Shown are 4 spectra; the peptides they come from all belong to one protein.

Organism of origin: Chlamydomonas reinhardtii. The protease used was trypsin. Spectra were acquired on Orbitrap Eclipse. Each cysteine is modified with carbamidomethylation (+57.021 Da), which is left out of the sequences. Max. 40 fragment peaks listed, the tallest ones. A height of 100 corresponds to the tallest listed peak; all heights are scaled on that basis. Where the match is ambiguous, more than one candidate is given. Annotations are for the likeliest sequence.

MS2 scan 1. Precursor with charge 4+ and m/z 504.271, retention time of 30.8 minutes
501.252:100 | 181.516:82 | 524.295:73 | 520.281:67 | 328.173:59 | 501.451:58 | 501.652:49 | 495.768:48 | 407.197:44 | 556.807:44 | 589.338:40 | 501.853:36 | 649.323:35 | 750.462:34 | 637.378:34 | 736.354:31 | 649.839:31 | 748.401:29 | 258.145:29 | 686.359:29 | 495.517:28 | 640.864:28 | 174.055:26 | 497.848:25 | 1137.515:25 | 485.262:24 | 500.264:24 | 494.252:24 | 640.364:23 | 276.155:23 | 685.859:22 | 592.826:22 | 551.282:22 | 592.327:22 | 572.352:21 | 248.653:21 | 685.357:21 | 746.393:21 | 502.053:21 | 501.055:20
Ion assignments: 258.145 [y2-H2O] | 276.155 [y2] | 328.173 [b3] | 407.197 [y3] | 520.281 [y4] | 524.295 [b5] | 589.338 [b11^2] | 637.378 [b6] | 649.323 [y5] | 736.354 [y6] | 750.462 [b7]
Call: NRGPVILKPSDTSELMEK - secure

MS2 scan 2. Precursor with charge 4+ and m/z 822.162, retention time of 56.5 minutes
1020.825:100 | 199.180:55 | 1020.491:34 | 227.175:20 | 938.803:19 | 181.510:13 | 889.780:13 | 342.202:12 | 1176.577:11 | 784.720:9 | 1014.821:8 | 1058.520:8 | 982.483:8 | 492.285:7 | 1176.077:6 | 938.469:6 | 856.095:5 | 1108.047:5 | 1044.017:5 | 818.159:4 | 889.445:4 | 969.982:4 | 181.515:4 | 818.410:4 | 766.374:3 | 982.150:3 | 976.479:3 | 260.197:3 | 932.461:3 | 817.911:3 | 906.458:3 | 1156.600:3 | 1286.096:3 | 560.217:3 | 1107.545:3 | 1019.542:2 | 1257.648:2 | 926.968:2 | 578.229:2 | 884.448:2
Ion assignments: 199.180 [a2] | 227.175 [b2] | 260.197 [y2] | 342.202 [b3] | 492.285 [y4] | 817.911 [b14^2] | 818.410 [b14^2 iso1] | 889.445 [y23^3] | 889.780 [y23^3 iso1] | 906.458 [y8] | 938.469 [y24^3] | 938.803 [y24^3 iso1] | 969.982 [y17^2] | 982.150 [y25^3] | 982.483 [y25^3 iso1] | 1019.542 [y9] | 1020.491 [y26^3] | 1020.825 [y26^3 iso1] | 1107.545 [y19^2] | 1108.047 [y19^2 iso1] | 1156.600 [y10] | 1176.077 [y20^2] | 1176.577 [y20^2 iso1] | 1257.648 [y11]
Call: LIDMFTTIHQFSSLEQHTHIEGLDTMLK - secure

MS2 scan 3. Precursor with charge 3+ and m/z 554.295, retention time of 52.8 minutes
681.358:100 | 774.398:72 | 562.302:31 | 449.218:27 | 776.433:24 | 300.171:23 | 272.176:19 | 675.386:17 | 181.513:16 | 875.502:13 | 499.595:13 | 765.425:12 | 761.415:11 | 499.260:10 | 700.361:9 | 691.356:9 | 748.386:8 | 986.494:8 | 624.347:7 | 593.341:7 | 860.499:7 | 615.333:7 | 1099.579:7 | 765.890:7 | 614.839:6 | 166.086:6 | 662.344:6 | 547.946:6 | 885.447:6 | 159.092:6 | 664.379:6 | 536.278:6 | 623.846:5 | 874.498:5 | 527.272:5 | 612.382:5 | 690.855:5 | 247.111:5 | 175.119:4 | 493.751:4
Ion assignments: 159.092 [imm(W)] | 272.176 [a2] | 300.171 [b2] | 449.218 [y4] | 493.751 [b8^2] | 562.302 [y5] | 614.839 [y11-H2O^2] | 615.333 [y11-NH3^2] | 623.846 [y11^2] | 624.347 [y11^2 iso1] | 675.386 [y6] | 681.358 [y12^2] | 765.890 [y13-NH3^2] | 774.398 [y13^2] | 776.433 [y7] | 875.502 [y8] | 885.447 [b7] | 986.494 [b8] | 1099.579 [b9]
Call: IWDQDKVTLIGNMK - secure

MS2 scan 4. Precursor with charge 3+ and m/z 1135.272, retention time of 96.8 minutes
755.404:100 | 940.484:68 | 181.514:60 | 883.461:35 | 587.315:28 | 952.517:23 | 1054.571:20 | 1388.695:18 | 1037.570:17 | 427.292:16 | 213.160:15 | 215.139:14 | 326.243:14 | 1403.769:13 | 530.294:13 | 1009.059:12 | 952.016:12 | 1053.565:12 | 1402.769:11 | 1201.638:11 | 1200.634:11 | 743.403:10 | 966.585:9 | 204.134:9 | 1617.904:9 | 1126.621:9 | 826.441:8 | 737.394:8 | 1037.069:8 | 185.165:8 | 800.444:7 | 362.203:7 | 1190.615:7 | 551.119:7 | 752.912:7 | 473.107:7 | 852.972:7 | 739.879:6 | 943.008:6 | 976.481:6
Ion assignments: 185.165 [a2] | 204.134 [y2] | 213.160 [b2] | 215.139 [internal IT] | 326.243 [b3] | 362.203 [y4] | 427.292 [b4] | 530.294 [y6] | 587.315 [y7] | 737.394 [y9-H2O] | 755.404 [y9] | 826.441 [y10] | 883.461 [y11] | 940.484 [y12] | 966.585 [b9] | 1053.565 [y13] | 1126.621 [b10] | 1200.634 [y14] | 1201.638 [y14 iso1] | 1388.695 [y16] | 1402.769 [b12] | 1403.769 [b12 iso1]
Call: LVITPLTDICYITLSQALGMFLGGAPAGPAGTGK - secure

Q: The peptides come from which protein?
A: Dynein gamma chain, flagellar outer arm (ODA2, Q39575).